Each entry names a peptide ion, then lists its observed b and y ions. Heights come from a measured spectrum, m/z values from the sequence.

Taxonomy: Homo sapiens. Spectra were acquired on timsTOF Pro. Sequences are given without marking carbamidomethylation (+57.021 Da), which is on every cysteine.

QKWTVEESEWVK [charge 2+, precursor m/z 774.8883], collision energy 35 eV
432.261 100 y3
443.240 56 b3
561.303 52 y4
643.356 99 b5
648.335 33 y5
772.399 21 b6
777.378 40 y6
901.441 11 b7
906.420 29 y7
1005.489 58 y8
1106.536 54 y9
1117.516 59 b9
1292.616 30 y10

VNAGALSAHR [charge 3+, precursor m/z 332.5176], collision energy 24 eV
214.119 39 b2
235.627 34 y4²⁺
312.178 24 y2
356.198 54 y7²⁺
383.215 37 y3
470.247 100 y4
583.331 40 y5
654.368 59 y6
711.390 24 y7

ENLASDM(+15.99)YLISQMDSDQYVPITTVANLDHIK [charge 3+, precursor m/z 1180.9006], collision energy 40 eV
244.093 100 b2
515.246 74 b5
630.273 40 b6
777.308 50 b7
810.447 13 y7
1053.456 34 b9
1080.536 65 y19²⁺
1321.747 47 y12

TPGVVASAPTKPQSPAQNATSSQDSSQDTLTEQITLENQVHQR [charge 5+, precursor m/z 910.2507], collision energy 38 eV
440.236 79 y3
454.266 83 b5
525.303 94 b6
866.455 84 b18²⁺
901.973 21 b19²⁺
910.449 57 y7
962.990 100 y16²⁺
1027.019 40 y17²⁺
1070.535 51 y18²⁺
1124.581 68 y9

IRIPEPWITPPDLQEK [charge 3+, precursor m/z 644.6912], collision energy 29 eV
305.190 40 b5²⁺
383.277 19 b3
413.719 56 y7²⁺
446.756 30 b7²⁺
503.298 21 b8²⁺
553.821 38 b9²⁺
609.372 51 b5
632.325 34 y5
706.425 100 b6
729.378 24 y6
826.430 75 y7
892.504 28 b7
893.480 33 b15²⁺
927.478 39 y8
1005.588 4 b8
1040.562 54 y9
1106.636 26 b9

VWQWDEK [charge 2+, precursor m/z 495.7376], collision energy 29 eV
276.155 70 y2
286.155 58 b2
391.182 50 y3
577.262 75 y4
600.293 34 b4
705.320 84 y5
891.400 100 y6

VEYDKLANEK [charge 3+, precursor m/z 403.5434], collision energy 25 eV
229.118 86 b2
351.711 100 y6²⁺
390.198 72 y3
392.182 32 b3
461.235 96 y4
490.756 86 y8²⁺
555.277 50 y9²⁺
574.320 82 y5
702.414 27 y6
817.441 53 y7

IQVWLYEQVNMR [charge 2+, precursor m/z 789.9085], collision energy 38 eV
242.150 85 b2
341.218 88 b3
420.202 95 y3
519.271 53 y4
527.298 53 b4
640.382 59 b5
647.329 79 y5
776.372 50 y6
803.445 55 b6
932.488 42 b7
939.435 100 y7
1052.519 63 y8
1238.599 50 y9
1337.667 41 y10

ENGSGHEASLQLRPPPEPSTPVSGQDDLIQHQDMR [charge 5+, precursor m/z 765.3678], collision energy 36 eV
549.245 38 y4
582.227 60 b6
635.796 19 y10²⁺
686.304 50 y5
690.337 87 b13²⁺
711.269 8 b7
771.852 100 y13²⁺
782.306 70 b8
814.362 68 y6
869.912 64 y15²⁺
900.437 95 b17²⁺
927.447 60 y7
1379.666 42 b13

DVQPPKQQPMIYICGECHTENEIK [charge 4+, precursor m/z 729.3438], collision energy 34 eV
260.197 5 y2
343.161 33 b3
435.719 50 y7²⁺
440.214 26 b4
461.243 45 b8²⁺
503.282 36 y4
509.769 55 b9²⁺
515.735 42 y8²⁺
575.290 39 b10²⁺
580.256 65 y9²⁺
608.767 5 y10²⁺
632.325 28 y5
665.362 38 b6
688.782 89 y11²⁺
733.373 32 y6
745.324 69 y12²⁺
793.420 32 b7
826.856 100 y13²⁺
870.432 46 y7
883.398 44 y14²⁺
921.479 35 b8
948.918 77 y15²⁺
997.444 43 y16²⁺
1030.462 51 y8
1091.498 26 b18²⁺
1159.505 44 y9
1216.526 27 y10
1376.557 31 y11